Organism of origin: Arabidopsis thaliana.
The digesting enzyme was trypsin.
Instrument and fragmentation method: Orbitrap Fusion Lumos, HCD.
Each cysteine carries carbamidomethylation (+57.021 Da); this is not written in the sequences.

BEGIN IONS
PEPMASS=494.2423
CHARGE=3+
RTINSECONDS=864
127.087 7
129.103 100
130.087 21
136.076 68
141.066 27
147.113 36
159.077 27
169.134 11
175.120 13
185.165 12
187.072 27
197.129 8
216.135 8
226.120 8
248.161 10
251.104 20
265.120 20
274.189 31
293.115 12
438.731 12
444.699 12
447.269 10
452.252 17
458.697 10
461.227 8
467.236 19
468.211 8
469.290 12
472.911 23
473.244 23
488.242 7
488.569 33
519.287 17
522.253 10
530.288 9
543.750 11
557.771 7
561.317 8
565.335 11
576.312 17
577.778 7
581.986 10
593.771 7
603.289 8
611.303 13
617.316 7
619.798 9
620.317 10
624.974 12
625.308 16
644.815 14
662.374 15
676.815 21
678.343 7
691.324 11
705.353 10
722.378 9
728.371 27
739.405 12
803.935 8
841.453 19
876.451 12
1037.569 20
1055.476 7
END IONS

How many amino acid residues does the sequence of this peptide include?
13 amino acid residues.

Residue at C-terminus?
That is lysine (K).

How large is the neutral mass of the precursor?
First m/z − 1.00728, then × 3: 1479.705 Da.

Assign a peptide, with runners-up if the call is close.
1. KGEETM[Oxidation]SHIGFTK (99%)

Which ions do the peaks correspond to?
y1 = 147.113 | y2 = 248.161 | y4 = 452.252 | y5 = 565.335 | y12++ = 676.815 | b8++ = 458.697 | b10++ = 543.750 | y1-H2O = 129.103 | y1-NH3 = 130.087 | y12-CH4SO++ = 644.815 | prec-CH4SO+++ = 472.911 | prec-H2O+++ = 488.242 | prec-NH3+++ = 488.569 | prec-CH4SO+++ isotope = 473.244